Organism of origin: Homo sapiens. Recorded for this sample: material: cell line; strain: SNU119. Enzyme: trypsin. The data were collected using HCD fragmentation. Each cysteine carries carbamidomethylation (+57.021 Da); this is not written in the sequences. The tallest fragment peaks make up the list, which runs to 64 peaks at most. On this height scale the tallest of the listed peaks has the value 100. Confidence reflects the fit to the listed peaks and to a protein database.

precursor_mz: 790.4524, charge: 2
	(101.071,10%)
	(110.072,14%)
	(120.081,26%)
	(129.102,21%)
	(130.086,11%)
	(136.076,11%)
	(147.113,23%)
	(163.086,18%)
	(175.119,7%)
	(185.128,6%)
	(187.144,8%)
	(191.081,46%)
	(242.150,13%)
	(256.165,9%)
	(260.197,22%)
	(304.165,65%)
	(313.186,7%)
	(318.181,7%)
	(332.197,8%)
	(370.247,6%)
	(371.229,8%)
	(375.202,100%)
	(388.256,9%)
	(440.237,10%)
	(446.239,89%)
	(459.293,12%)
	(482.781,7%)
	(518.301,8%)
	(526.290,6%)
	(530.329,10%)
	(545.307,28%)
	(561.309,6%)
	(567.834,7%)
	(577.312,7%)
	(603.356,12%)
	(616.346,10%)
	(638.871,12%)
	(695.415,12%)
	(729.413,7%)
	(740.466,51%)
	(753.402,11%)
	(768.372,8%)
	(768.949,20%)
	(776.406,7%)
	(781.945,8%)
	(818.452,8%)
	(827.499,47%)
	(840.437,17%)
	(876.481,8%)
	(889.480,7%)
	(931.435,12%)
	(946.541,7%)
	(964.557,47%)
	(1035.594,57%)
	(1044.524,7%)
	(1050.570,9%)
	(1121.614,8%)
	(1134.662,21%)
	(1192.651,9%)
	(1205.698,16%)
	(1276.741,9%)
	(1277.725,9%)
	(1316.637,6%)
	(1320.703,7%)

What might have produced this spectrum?
[Carbamyl]-FLAAVAHSPLAAQLK
Posterior probability: 0.99

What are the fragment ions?
ion	m/z
imm. Q	101.071
imm. H	110.072
imm. F	120.081
y1-H2O+	129.102
y1-NH3+	130.086
y1+	147.113
a1+	163.086
internal LA	185.128
b1+	191.081
internal QL	242.150
internal LAA	256.165
y2+	260.197
b2+	304.165
internal AQL	313.186
y3-H2O+	370.247
y3-NH3+	371.229
b3+	375.202
y3+	388.256
b4+	446.239
y4+	459.293
y9++	482.781
y10++	518.301
y5+	530.329
b5+	545.307
b11++	561.309
y11++	567.834
y12++	603.356
b6+	616.346
y13++	638.871
y14++	695.415
y7+	740.466
b7+	753.402
prec-NH3++	781.945
y8+	827.499
b8+	840.437
y9-H2O+	946.541
y9+	964.557
y10+	1035.594
b10+	1050.570
b11+	1121.614
y11+	1134.662
b12+	1192.651
y12+	1205.698
y13+	1276.741
b13+	1320.703

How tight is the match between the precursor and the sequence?
Theoretical m/z 790.4514; mass error +1.3 ppm.

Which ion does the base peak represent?
Identity of m/z 375.202: b3+ - the first 3 residues (FLA), charge 1+.

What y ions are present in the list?
y1, y2, y3, y4, y5, y7, y8, y9, y10, y11, y12, y13 and y14.

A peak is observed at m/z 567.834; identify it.
For m/z 567.834, the assignment is y11++: the last 11 residues (VAHSPLAAQLK), charge 2+.